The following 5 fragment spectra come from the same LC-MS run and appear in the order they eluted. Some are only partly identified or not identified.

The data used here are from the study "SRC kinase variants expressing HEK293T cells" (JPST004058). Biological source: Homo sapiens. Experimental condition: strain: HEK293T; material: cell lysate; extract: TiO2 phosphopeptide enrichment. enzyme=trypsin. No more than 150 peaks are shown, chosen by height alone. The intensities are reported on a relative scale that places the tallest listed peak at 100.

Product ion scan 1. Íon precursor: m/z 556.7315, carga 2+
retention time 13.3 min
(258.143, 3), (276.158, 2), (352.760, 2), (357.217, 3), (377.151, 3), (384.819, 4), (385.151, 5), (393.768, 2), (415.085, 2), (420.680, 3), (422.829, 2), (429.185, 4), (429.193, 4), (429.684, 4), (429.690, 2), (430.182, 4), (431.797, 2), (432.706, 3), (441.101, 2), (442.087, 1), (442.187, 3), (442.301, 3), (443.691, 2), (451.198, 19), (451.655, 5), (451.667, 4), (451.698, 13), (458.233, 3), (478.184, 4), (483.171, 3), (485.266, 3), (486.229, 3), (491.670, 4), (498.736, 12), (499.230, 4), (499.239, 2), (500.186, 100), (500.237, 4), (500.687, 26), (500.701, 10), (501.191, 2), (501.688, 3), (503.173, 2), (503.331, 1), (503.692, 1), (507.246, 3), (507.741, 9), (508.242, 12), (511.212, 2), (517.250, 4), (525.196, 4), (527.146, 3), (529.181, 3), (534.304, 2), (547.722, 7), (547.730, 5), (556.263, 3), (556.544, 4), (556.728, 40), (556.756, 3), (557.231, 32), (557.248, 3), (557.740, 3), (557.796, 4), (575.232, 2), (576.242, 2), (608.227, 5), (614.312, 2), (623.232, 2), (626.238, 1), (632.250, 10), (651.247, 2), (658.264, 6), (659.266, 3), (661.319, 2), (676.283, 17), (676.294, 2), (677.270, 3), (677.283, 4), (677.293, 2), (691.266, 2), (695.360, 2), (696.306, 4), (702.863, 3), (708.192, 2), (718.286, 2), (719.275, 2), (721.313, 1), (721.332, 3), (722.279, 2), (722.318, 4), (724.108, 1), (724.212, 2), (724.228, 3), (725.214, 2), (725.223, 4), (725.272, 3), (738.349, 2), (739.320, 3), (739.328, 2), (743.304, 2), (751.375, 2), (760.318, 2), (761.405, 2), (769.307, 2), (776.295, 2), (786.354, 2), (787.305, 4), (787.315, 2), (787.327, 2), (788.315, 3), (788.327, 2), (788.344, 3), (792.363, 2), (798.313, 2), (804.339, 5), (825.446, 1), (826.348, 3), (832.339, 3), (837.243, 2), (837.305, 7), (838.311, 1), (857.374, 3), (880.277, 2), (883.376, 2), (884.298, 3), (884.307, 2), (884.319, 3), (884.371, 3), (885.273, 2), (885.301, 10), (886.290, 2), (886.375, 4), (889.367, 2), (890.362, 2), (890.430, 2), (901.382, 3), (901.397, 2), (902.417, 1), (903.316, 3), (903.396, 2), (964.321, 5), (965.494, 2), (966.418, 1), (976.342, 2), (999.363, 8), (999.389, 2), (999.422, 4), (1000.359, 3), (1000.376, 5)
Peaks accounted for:
276.158 y2
451.655 y7++
999.363 y8
500.186 y8++
722.279 b6
837.305 b7
258.143 y2-H2O
575.232 y5-H3PO4
676.283 y6-H3PO4
804.339 y7-H3PO4
884.307 y7-H2O
885.301 y7-NH3
901.397 y8-H3PO4
451.198 y8-H3PO4++
491.670 y8-NH3++
739.320 b7-H3PO4
507.741 prec-H3PO4++
547.722 prec-H2O++
556.728 prec++
724.212 int PQTS[Phospho]DD
451.698 y8-H3PO4++ 13C
500.687 y8++ 13C
501.191 y8++ 13C2
557.231 prec++ 13C
677.283 y6-H3PO4 13C
838.311 b7 13C
1000.359 y8 13C
Call: LPQTS[Phospho]DDEK (confidence 70%); alternatively LPQT[Phospho]SDDEK (confidence 25%)
Same sequence; the site is what is uncertain.

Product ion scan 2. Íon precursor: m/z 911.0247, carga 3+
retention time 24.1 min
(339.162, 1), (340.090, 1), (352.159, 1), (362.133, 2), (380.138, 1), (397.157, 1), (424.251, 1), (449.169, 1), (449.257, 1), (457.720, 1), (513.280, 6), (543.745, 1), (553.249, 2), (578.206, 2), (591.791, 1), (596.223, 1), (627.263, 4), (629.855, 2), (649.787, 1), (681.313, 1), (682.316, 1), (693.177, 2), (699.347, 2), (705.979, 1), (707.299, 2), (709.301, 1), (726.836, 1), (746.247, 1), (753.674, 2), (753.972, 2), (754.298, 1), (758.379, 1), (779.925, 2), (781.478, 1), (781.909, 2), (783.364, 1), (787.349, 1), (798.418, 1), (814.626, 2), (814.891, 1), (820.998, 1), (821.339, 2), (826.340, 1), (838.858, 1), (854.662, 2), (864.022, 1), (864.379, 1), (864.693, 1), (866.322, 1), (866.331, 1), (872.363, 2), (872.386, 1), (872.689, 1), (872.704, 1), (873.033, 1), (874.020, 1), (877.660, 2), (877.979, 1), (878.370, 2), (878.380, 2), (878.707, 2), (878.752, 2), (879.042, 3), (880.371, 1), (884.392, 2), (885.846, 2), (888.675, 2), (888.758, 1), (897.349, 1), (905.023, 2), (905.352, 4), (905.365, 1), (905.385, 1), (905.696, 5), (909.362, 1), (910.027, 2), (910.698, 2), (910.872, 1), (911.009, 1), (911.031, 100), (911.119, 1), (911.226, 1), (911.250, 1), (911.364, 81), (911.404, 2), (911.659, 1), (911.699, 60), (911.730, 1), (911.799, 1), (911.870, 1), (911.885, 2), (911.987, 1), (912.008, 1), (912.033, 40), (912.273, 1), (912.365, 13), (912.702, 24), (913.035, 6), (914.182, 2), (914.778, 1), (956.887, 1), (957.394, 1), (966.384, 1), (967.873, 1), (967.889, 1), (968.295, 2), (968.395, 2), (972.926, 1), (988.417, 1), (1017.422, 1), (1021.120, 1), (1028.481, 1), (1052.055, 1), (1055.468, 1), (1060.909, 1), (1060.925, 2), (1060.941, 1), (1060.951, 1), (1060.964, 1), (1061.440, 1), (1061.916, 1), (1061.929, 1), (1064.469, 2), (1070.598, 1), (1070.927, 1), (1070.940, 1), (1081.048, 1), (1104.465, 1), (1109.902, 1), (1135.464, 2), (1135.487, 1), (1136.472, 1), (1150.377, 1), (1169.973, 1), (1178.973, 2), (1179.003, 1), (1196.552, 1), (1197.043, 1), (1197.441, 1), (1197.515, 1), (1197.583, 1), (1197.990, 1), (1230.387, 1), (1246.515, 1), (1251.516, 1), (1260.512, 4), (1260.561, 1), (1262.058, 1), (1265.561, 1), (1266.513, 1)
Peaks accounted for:
513.280 y5
1104.465 y10
649.787 y12++
707.299 y13++
967.873 y18++
1017.422 y19++
1060.941 y20++
340.090 b3
1109.902 b21++
543.745 y10-H2O++
1055.468 y21-H3PO4++
339.162 b4-H3PO4
866.331 b9-H2O
1060.909 b21-H3PO4++
878.370 prec-H3PO4+++
905.023 prec-H2O+++
905.352 prec-NH3+++
911.031 prec+++
878.707 prec-H3PO4+++ 13C
879.042 prec-H3PO4+++ 13C2
905.365 prec-H2O+++ 13C
1061.440 y20++ 13C
Call: ATS[Phospho]PSSSVSGDFDDGHHS[Phospho]VSTPGPSR (confidence 45%); alternatively ATS[Phospho]PSSSVSGDFDDGHHSVS[Phospho]TPGPSR (confidence 15%); alternatively ATS[Phospho]PSSSVSGDFDDGHHSVST[Phospho]PGPSR (confidence 5%); alternatively ATSPS[Phospho]SSVSGDFDDGHHS[Phospho]VSTPGPSR (confidence 5%)
Same sequence; the site is what is uncertain.

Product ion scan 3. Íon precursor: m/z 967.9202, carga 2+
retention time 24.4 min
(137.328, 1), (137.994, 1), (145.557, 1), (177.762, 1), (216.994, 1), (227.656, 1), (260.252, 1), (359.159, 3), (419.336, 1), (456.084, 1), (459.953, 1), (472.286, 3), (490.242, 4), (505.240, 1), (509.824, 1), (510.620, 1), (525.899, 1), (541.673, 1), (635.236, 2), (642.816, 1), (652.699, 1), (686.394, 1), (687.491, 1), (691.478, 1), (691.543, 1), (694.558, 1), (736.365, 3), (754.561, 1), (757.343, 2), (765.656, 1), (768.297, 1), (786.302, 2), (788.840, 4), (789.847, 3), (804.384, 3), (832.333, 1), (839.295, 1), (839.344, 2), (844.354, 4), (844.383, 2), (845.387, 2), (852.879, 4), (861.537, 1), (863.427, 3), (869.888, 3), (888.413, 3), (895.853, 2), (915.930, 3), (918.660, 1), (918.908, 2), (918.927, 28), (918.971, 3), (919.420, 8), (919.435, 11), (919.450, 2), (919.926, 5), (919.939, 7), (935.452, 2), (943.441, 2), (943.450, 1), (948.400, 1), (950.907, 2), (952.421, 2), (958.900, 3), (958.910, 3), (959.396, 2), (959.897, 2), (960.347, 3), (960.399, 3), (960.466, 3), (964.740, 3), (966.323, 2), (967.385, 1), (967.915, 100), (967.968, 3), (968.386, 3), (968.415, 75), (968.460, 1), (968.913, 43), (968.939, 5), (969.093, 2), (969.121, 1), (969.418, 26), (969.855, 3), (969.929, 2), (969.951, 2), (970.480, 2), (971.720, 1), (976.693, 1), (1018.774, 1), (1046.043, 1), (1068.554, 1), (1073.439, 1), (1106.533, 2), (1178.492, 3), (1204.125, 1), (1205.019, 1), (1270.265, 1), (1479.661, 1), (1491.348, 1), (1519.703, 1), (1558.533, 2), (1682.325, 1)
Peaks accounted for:
757.343 y6
844.383 y7
943.450 y8
1106.533 y9
788.840 y13++
852.879 y14++
359.159 b3
1178.492 b10
844.354 y14-NH3++
1073.439 b9-H2O
918.927 prec-H3PO4++
958.910 prec-H2O++
967.915 prec++
919.435 prec-H3PO4++ 13C
919.939 prec-H3PO4++ 13C2
968.415 prec++ 13C
968.913 prec++ 13C2
Call: TEQPDEEYVSSKLS[Phospho]DK (confidence 60%); alternatively TEQPDEEYVSS[Phospho]KLSDK (confidence 25%)
Same sequence; the site is what is uncertain.

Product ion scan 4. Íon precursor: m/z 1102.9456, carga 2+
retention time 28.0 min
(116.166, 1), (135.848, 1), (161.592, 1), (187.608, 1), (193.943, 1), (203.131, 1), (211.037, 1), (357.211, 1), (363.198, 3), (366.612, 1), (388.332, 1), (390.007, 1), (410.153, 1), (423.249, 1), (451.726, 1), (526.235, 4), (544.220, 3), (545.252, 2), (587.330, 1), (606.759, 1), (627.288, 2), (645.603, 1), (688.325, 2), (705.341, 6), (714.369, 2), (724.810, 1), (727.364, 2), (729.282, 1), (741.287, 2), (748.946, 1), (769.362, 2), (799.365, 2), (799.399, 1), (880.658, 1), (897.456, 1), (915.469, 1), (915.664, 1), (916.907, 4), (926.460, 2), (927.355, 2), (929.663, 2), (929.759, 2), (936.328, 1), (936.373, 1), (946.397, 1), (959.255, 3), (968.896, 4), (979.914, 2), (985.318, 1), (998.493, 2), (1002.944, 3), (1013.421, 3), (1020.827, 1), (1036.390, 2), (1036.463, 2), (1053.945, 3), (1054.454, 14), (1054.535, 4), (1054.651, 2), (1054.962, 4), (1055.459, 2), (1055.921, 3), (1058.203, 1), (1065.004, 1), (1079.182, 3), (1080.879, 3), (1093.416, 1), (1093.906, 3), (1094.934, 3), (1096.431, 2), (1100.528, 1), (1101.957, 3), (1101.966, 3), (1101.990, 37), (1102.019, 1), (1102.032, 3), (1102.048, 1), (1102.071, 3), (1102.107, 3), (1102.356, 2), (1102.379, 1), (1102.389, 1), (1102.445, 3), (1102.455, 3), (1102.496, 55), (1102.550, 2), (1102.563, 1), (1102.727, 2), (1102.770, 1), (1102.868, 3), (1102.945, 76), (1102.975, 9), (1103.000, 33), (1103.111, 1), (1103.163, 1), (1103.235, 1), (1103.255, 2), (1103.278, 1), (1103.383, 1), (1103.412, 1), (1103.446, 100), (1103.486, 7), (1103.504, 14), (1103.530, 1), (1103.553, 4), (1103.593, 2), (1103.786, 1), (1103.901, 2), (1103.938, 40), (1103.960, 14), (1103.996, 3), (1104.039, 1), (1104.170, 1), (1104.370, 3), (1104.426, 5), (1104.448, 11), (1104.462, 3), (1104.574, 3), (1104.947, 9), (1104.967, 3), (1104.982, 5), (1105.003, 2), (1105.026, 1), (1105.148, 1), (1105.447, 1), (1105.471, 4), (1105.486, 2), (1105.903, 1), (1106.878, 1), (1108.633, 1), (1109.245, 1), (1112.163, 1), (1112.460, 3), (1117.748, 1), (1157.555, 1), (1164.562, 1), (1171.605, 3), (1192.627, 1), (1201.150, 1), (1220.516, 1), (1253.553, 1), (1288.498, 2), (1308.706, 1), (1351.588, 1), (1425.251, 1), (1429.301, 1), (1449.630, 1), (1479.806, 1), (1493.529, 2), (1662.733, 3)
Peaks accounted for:
363.198 y3
927.355 y7
1112.460 y9
357.211 b3
714.369 b6
926.460 b8
1053.945 prec-H3PO4++
1102.945 prec++
Call: KLDVEEPDS[Phospho]ANSSFY[Phospho]STR (confidence 85%)
Calculated mass: 2203.8712 Da | Cleavages seen: 6 of 17

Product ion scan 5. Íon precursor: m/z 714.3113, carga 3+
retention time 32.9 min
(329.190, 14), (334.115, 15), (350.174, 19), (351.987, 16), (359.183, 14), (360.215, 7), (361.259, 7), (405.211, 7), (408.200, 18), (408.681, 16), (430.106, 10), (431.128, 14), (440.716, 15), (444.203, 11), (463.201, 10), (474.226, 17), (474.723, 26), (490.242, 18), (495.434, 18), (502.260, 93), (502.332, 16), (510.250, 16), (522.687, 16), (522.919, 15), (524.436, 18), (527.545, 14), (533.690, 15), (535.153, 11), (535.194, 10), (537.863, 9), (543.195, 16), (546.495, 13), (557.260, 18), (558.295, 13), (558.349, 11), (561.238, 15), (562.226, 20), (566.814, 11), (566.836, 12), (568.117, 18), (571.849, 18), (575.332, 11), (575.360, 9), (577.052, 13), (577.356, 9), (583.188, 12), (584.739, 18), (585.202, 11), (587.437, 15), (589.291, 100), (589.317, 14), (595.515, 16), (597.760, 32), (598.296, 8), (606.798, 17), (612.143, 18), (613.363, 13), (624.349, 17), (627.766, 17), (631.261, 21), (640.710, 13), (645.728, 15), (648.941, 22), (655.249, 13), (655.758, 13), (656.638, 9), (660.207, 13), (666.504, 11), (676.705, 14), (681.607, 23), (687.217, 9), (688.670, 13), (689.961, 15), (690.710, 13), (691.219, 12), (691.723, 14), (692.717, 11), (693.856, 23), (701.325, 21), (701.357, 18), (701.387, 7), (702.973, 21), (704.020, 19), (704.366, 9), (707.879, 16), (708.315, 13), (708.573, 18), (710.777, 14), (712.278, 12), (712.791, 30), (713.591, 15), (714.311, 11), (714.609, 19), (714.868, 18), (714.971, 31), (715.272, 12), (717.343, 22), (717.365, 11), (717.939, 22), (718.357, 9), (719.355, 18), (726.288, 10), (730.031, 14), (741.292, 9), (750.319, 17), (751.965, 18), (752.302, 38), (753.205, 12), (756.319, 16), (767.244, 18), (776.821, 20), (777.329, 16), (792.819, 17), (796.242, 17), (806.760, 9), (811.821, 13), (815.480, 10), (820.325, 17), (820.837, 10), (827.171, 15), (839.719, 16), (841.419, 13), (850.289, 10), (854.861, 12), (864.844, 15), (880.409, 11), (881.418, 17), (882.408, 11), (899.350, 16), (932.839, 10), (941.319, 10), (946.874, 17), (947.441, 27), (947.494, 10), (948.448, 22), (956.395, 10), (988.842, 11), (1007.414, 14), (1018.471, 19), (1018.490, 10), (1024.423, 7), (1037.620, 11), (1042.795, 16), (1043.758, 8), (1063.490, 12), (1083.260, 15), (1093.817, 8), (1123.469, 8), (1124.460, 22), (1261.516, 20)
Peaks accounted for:
405.211 y3
502.260 y4
589.291 y5
717.343 y6
359.183 y6++
880.409 y7
440.716 y7++
562.226 y8++
655.249 y10++
792.819 y12++
444.203 b4
704.366 b6
947.441 b8
474.226 b8++
1018.471 b9
1261.516 b10
631.261 b10++
776.821 b12++
820.325 b13++
350.174 y6-H2O++
710.777 y11-NH3++
408.200 b7-NH3++
811.821 b13-NH3++
708.315 prec-H2O+++
714.311 prec+++
535.153 int Y[Phospho]YQ
777.329 b12++ 13C
948.448 b8 13C
Call: KAEDLFQDAY[Phospho]YQSPETR (confidence 80%); alternatively KAEDLFQDAYY[Phospho]QSPETR (confidence 20%)
Same sequence; the site is what is uncertain.